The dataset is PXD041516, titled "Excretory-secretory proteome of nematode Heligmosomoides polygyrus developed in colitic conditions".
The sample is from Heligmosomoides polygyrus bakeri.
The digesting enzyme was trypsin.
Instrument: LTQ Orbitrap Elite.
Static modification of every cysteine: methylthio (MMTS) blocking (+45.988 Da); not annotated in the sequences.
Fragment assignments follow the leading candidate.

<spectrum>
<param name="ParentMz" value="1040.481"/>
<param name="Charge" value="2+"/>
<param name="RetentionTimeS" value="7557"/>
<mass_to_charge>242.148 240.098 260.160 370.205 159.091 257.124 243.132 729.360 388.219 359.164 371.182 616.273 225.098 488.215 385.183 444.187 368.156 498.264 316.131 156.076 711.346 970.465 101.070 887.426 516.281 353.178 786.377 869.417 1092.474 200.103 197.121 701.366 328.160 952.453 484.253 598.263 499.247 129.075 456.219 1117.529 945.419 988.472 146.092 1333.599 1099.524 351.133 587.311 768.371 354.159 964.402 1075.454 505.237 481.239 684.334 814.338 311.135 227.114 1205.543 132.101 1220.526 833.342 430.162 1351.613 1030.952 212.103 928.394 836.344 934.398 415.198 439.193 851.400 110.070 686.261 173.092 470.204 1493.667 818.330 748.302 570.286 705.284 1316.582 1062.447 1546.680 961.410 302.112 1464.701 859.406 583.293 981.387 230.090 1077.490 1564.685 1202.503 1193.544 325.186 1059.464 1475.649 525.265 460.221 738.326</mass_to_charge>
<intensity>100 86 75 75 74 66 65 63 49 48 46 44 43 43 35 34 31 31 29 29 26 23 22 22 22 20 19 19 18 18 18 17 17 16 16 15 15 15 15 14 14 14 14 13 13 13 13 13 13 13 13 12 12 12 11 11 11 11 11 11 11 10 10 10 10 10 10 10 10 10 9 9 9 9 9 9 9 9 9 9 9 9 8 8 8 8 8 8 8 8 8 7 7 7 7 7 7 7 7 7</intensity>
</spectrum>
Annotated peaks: immonium Q (101.070), y1+ (132.101), immonium W (159.091), b2+ (173.092), internal-AQ (200.103), y2-H2O+ (242.148), y2-NH3+ (243.132), internal-QQ (257.124), y2+ (260.160), internal-WE (316.131), internal-AQQ (328.160), b3+ (359.164), internal-QQQ (385.183), y3+ (388.219), internal-WEQ (444.187), internal-AQQQ (456.219), a4+ (460.221), b4-H2O+ (470.204), b4+ (488.215), y4-H2O+ (498.264), y4-NH3+ (499.247), y4+ (516.281), y5-NH3+ (570.286), y5+ (587.311), b5-H2O+ (598.263), b5+ (616.273), a6+ (701.366), b6-H2O+ (711.346), b6+ (729.360), b7-H2O+ (768.371), b7+ (786.377), b8-H2O+ (869.417), b8+ (887.426), y8-NH3+ (928.394), y8+ (945.419), b9-H2O+ (970.465), b9+ (988.472), y9-NH3+ (1075.454), b10-H2O+ (1117.529), y10+ (1193.544), y12-H2O+ (1333.599), y12+ (1351.613), y13+ (1464.701), b13-H2O+ (1475.649), b13+ (1493.667), b14-H2O+ (1546.680), b14+ (1564.685)
Assignment: TAWEQLGTTFNDEAQQQL [very high]
Modifications: none | Formula: C90H134N24O33 | Calculated monoisotopic mass: 2078.9545 Da | Explained intensity: 60% | Bonds covered: 14 of 17 | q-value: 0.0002 | Protein: GLOBIN domain-containing protein (HPBE_LOCUS8958, A0A183FNA3) | Location: 151-168 | Order not shown by the fragments: T1-A2, N11-E13